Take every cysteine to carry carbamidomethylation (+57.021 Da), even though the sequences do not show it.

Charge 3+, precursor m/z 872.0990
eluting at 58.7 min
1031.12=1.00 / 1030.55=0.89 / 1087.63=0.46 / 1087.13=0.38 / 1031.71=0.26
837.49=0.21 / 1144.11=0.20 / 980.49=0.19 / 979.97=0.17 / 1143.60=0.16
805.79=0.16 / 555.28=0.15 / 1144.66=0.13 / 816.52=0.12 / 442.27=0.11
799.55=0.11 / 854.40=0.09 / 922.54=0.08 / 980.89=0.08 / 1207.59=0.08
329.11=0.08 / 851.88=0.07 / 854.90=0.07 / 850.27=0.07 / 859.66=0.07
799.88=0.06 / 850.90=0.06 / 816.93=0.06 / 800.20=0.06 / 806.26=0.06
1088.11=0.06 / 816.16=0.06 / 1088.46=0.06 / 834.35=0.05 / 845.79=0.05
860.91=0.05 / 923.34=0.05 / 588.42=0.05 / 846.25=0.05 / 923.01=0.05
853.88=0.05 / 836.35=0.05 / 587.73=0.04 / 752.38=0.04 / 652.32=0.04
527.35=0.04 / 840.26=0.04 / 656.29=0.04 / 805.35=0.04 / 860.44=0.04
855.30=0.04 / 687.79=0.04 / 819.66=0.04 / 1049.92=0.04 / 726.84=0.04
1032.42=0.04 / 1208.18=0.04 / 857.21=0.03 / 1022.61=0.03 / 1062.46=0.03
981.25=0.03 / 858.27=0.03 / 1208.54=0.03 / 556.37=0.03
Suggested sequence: AEQLITDVLQEAEAGNTAGSGGGGGRR
Probability: 90%
Chemical formula: C105H176N36O42
Monoisotopic mass: 2613.2743 Da
Bond coverage: 10 of 26
Observed mass: 2613.275 Da
Stretches of unproven order: A1-E2, V8-L9, E11-A12, A14-R27
Explained peaks:
1031.12=1.00 <unknown> / 1030.55=0.89 <y22^2> / 1087.63=0.46 <unknown> / 1087.13=0.38 <y23^2> / 1031.71=0.26 <unknown>
837.49=0.21 <unknown> / 1144.11=0.20 <unknown> / 980.49=0.19 <unknown> / 979.97=0.17 <y21^2> / 1143.60=0.16 <y24^2>
805.79=0.16 <y25^3> / 555.28=0.15 <b5> / 1144.66=0.13 <unknown> / 816.52=0.12 <y18^2> / 442.27=0.11 <b4>
799.55=0.11 <y25-H2O^3> / 854.40=0.09 <unknown> / 922.54=0.08 <y20^2> / 980.89=0.08 <unknown> / 1207.59=0.08 <y25^2>
329.11=0.08 <b3> / 851.88=0.07 <unknown> / 854.90=0.07 <unknown> / 850.27=0.07 <unknown> / 859.66=0.07 <unknown>
799.88=0.06 <unknown> / 850.90=0.06 <unknown> / 816.93=0.06 <unknown> / 800.20=0.06 <unknown> / 806.26=0.06 <unknown>
1088.11=0.06 <unknown> / 816.16=0.06 <unknown> / 1088.46=0.06 <unknown> / 834.35=0.05 <unknown> / 845.79=0.05 <unknown>
860.91=0.05 <unknown> / 923.34=0.05 <unknown> / 588.42=0.05 <unknown> / 846.25=0.05 <unknown> / 923.01=0.05 <unknown>
853.88=0.05 <unknown> / 836.35=0.05 <unknown> / 587.73=0.04 <y14^2> / 752.38=0.04 <y17^2> / 652.32=0.04 <y15^2>
527.35=0.04 <unknown> / 840.26=0.04 <unknown> / 656.29=0.04 <b6> / 805.35=0.04 <unknown> / 860.44=0.04 <unknown>
855.30=0.04 <unknown> / 687.79=0.04 <unknown> / 819.66=0.04 <unknown> / 1049.92=0.04 <unknown> / 726.84=0.04 <unknown>
1032.42=0.04 <unknown> / 1208.18=0.04 <unknown> / 857.21=0.03 <unknown> / 1022.61=0.03 <unknown> / 1062.46=0.03 <unknown>
981.25=0.03 <unknown> / 858.27=0.03 <unknown> / 1208.54=0.03 <unknown> / 556.37=0.03 <b5 13C>

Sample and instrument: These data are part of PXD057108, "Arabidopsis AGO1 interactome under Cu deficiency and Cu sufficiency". The sample was sourced from Arabidopsis thaliana. Seedlings grown 12 days on Cu-sufficient or Cu-deficient plates; TST-AGO1 complexes purified on Strep-Tactin XT; short SDS-PAGE, in-gel trypsin digestion, C18 desalting; nanoLC C18 60 min gradient, Orbitrap Fusion positive DDA Top50 with CID ion-trap MS/MS. Recorded for this sample: strain: Col-0; material: seedlings; time: 12 days growth; extract: Strep-Tactin affinity purification of TST-AGO1 complexes. The enzyme used for digestion was trypsin. Instrument and fragmentation method: Orbitrap Fusion, CID. The fragment scans are low resolution (about ±0.5 m/z).